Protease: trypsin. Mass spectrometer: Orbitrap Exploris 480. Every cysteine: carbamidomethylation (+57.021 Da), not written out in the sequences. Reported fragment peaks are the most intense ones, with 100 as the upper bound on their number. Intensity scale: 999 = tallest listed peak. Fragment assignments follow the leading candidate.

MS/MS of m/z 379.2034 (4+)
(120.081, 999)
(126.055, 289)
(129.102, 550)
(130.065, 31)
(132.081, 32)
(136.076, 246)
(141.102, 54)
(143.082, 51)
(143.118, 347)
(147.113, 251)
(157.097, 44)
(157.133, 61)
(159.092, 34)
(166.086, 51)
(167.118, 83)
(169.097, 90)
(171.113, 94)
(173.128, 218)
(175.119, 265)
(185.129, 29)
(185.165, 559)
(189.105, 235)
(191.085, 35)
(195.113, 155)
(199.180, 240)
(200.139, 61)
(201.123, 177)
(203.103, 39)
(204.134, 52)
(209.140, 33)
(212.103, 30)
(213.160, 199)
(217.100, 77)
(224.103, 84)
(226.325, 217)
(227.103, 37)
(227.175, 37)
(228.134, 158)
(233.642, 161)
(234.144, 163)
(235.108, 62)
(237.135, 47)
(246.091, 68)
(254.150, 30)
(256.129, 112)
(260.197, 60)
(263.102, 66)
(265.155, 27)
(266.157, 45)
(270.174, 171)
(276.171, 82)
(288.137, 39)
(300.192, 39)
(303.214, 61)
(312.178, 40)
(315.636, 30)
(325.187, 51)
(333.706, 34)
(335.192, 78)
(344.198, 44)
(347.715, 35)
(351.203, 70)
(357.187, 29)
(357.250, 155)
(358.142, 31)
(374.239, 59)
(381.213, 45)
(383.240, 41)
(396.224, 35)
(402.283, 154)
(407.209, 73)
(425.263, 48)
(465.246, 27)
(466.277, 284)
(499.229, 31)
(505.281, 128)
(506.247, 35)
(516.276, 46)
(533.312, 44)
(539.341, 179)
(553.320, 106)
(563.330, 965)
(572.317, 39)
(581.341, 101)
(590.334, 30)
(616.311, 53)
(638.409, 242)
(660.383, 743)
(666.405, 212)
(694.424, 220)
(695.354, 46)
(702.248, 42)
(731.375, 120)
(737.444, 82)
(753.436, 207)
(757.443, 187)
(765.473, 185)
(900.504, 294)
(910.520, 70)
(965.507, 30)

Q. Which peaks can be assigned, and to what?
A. 175.12 -> y1, 303.21 -> y2, 402.28 -> y3, 539.34 -> y4, 270.17 -> y4++, 638.41 -> y5, 753.44 -> y6, 900.50 -> y7, 516.28 -> y8++, 228.13 -> b2, 325.19 -> b3, 396.22 -> b4, 465.25 -> b5-H2O, 200.14 -> a2, 256.13 -> int. PAS, 499.23 -> int. FDVH, 120.08 -> immonium F

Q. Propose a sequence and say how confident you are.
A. INPASMFDVHVKR - 99%
Likely also present: FKMPEMNIK (3+, m/z 379.86): 147.11 -> y1, 260.20 -> y2, 276.17 -> b2, 374.24 -> y3, 407.21 -> b3, 505.28 -> y4, 731.38 -> y6